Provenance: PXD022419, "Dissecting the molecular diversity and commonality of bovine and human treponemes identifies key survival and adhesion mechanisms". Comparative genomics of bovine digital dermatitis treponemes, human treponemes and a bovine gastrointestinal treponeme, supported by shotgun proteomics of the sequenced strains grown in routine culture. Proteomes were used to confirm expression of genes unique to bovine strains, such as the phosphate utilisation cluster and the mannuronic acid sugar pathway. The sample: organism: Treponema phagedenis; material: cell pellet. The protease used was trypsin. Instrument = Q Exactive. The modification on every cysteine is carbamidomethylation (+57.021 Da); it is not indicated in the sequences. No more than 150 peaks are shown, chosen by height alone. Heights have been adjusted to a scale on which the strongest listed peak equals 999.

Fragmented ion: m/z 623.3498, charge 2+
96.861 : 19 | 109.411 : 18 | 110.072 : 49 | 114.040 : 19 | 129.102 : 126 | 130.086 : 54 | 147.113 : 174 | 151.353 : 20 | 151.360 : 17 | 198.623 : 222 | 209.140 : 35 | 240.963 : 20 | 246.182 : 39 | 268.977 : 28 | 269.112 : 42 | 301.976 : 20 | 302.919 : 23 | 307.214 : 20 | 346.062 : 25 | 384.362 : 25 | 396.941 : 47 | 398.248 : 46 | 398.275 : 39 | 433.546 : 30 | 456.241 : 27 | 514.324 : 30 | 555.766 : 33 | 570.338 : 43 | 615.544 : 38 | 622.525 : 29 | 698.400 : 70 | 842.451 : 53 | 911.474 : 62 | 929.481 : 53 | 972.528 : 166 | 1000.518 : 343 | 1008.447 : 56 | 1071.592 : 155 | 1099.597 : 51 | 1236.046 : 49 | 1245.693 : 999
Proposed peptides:
1. RLQTAQSGSAVK - secure
Modifications: none | Formula: C51H92N18O18 | Precursor error: +1.1 ppm | Backbone bonds with an ion: 7 of 11 | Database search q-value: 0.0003 | Precursor neutral mass: 1244.685 Da | Residues the ladder does not order: R1-Q3, T4-A5, S7-G8
Ion assignments: 147.11 y1, 246.18 y2, 398.25 b3, 570.34 b5, 698.40 b6, 842.45 b8, 929.48 b9, 1000.52 b10, 1099.60 b11, 129.10 y1-H2O, 130.09 y1-NH3, 1071.59 y11-H2O, 911.47 b9-H2O, 456.24 b9-H2O++, 972.53 a10, 1245.69 parent